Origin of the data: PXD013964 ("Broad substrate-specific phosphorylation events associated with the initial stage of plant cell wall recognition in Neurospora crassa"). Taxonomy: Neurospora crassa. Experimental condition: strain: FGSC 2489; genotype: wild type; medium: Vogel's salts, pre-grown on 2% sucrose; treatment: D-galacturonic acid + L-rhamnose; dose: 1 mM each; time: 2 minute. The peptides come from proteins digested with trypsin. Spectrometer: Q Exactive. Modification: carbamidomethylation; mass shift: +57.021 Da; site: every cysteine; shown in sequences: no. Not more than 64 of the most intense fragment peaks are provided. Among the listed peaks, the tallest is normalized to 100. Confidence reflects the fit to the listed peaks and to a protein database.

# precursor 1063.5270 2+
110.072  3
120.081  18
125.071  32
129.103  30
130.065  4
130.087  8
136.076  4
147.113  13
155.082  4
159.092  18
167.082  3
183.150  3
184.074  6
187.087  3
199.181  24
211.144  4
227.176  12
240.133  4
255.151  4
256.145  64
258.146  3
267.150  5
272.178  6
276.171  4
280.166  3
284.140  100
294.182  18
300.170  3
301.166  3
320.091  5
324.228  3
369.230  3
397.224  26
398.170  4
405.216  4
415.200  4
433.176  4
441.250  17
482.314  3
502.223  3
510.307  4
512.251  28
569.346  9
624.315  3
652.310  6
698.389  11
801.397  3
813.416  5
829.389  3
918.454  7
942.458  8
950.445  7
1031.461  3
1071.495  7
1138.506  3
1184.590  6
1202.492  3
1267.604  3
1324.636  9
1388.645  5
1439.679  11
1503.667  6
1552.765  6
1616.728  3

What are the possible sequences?
LLPWLDGM[Oxidation]LEEDEKFFK (prob. 0.99)

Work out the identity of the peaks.
147.11  y1
294.18  y2
441.25  y3
569.35  y4
698.39  y5
813.42  y6
1071.50  y8
1388.65  y11
1503.67  y12
950.45  y15^2
227.18  b2
324.23  b3
510.31  b4
1184.59  b10
129.10  y1-18
130.09  y1-17
276.17  y2-18
1324.64  y11-64
1439.68  y12-64
199.18  a2
482.31  a4
320.09  int. DGM[Oxidation]
397.22  int. LPW
405.22  int. EKF
415.20  int. WLD
433.18  int. LDGM[Oxidation]
512.25  int. PWLD
120.08  imm(F)
159.09  imm(W)